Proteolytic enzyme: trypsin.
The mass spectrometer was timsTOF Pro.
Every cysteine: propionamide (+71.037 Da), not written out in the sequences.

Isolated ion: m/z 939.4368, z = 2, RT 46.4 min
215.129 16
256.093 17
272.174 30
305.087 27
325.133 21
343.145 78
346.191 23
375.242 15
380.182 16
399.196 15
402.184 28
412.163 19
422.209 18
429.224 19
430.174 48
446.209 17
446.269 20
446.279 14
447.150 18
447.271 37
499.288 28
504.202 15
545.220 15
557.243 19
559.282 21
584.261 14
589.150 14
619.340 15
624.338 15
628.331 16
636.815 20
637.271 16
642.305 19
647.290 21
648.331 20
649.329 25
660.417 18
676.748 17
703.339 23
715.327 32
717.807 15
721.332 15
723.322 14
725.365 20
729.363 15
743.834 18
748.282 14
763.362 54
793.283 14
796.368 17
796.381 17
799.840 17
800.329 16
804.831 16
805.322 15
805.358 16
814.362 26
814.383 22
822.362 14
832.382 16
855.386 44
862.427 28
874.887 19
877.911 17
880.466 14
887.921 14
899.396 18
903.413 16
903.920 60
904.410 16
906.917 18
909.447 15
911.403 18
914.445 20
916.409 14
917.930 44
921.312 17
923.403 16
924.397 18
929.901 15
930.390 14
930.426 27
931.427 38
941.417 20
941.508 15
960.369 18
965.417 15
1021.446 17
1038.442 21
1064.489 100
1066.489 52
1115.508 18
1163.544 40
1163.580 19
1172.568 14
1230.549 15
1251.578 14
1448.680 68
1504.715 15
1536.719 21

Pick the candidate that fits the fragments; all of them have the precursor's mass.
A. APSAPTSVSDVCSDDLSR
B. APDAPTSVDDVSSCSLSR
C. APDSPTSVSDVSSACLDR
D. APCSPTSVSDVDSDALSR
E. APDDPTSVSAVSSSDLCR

Select D (APCSPTSVSDVDSDALSR).

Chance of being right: 0.99
Fragment annotation: b3-H2O+ (325.133); b3+ (343.145); y3+ (375.242); a4+ (402.184); b4-H2O+ (412.163); b4+ (430.174); y4+ (446.269); internal PCSPT (557.243); y6+ (648.331); y7+ (763.362); b8-H2O+ (796.368); b8+ (814.383); y16++ (855.386); y8+ (862.427); y17++ (903.920); p-H2O++ (930.426); y10+ (1064.489); b11+ (1115.508); y11+ (1163.544); b12+ (1230.549); y14+ (1448.680)